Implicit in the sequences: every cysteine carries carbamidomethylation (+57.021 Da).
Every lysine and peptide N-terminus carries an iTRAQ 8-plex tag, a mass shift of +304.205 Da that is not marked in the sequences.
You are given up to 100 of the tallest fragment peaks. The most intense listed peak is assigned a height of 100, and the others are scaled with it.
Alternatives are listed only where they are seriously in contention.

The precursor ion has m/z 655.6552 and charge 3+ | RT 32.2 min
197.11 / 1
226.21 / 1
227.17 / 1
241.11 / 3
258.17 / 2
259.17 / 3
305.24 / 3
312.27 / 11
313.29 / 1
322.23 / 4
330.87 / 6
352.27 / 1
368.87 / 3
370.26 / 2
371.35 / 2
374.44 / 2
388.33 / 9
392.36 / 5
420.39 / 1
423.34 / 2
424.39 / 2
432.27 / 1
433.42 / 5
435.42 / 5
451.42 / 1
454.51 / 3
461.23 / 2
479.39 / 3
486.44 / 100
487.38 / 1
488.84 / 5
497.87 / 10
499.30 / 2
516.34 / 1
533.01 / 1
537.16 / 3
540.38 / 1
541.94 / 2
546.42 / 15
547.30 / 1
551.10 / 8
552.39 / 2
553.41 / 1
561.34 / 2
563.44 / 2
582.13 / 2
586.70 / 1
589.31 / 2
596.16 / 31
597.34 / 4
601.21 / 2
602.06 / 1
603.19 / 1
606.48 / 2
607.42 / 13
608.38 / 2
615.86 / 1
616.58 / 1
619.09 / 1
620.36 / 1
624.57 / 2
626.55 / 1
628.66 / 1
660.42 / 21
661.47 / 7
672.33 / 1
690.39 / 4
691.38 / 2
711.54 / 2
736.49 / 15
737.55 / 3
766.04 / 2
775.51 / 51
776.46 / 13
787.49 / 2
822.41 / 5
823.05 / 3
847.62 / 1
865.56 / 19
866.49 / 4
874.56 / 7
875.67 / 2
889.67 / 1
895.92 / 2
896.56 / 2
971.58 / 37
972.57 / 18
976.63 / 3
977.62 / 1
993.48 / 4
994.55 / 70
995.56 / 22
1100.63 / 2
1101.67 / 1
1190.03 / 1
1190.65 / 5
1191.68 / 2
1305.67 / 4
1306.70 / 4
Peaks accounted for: y2-NH3 at 305.24, y2 at 322.23, y5++ at 330.87, y6++ at 388.33, b1 at 392.36, y3 at 435.42, b2 at 479.39, y8++ at 486.44, b6++ at 497.87, b7++ or y4-NH3 at 546.42, y9++ at 551.10, b8++ at 596.16, y10-H2O++ at 606.48, b3 at 607.42, b3 isotope at 608.38, y5 at 660.42, y5 isotope at 661.47, b4 at 736.49, b4 isotope at 737.55, y6 at 775.51, y6 isotope at 776.46, b5 at 865.56, b5 isotope at 866.49, y7 at 874.56, y7 isotope at 875.67, y8 at 971.58, y8 isotope at 972.57, b6-H2O at 976.63, b6-H2O isotope at 977.62, b6 at 994.55, b6 isotope at 995.56, y9 at 1100.63, y9 isotope at 1101.67, b8 at 1190.65, b8 isotope at 1191.68, b9 at 1305.67, b9 isotope at 1306.70
First choice: SSQEEEPVDPQLM(ox)R
Confidence in the match: 99%
Calculated monoisotopic mass: 1963.9464 Da
Mass error: -1.3 ppm
Backbone bonds with an ion: 11 of 13
Stretches of unproven order: P10-Q11, M13-R14

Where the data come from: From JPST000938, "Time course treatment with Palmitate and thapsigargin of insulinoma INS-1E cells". Organism(s): Rattus rattus. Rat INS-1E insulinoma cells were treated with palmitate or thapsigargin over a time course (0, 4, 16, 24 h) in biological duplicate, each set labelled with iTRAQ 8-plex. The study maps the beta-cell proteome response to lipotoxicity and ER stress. Sample details: material: INS-1E insulinoma cells; strain: INS-1E. Digestion: trypsin. Measured on LTQ Orbitrap Velos (CID). Expect fragment mass errors of up to 0.5 m/z.